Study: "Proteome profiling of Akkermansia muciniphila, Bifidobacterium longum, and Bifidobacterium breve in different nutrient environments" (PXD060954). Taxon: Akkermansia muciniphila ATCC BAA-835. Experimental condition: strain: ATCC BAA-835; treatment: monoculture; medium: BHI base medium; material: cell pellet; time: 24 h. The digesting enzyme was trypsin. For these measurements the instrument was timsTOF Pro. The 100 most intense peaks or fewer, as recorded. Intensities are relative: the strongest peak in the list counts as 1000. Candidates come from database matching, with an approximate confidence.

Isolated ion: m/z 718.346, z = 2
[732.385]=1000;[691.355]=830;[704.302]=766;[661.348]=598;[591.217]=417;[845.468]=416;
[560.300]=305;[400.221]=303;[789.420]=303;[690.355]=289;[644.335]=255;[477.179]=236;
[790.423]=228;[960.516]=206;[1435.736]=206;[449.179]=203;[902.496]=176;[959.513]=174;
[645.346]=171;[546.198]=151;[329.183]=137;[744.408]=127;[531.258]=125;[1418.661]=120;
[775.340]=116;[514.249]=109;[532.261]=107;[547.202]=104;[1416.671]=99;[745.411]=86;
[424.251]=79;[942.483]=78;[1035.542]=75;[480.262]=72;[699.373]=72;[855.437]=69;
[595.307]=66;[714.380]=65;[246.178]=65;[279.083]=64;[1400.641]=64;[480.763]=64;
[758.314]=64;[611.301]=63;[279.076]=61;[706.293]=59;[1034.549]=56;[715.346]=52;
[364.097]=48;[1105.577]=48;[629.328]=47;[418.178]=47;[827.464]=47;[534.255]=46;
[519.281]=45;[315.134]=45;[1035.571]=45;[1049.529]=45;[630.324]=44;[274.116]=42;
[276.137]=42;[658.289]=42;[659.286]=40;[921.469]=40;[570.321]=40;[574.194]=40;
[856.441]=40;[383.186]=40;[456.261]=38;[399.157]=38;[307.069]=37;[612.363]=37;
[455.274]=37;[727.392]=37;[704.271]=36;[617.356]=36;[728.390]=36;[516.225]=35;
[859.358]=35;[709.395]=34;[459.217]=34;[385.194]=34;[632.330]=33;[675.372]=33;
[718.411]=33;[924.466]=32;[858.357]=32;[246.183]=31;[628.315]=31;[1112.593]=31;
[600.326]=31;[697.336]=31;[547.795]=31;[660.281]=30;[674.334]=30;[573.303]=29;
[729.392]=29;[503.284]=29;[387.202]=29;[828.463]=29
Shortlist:
  C(pyrocam)YGLNLATGQEVK (0.75)
  none of these (0.25)
Peak annotations:
246.183	y2
503.284	y4
560.300	y5
661.348	y6
732.385	y7
845.468	y8
959.513	y9
480.262	y9²⁺
307.069	b2
364.097	b3
477.179	b4
591.217	b5
704.302	b6
775.340	b7
714.380	y7-H2O
827.464	y8-H2O
942.483	y9-NH3
1112.593	y11-NH3
574.194	b5-NH3
758.314	b7-NH3
859.358	b8-NH3
279.083	a2
480.763	y9²⁺ 13C
828.463	y8-H2O 13C
960.516	y9 13C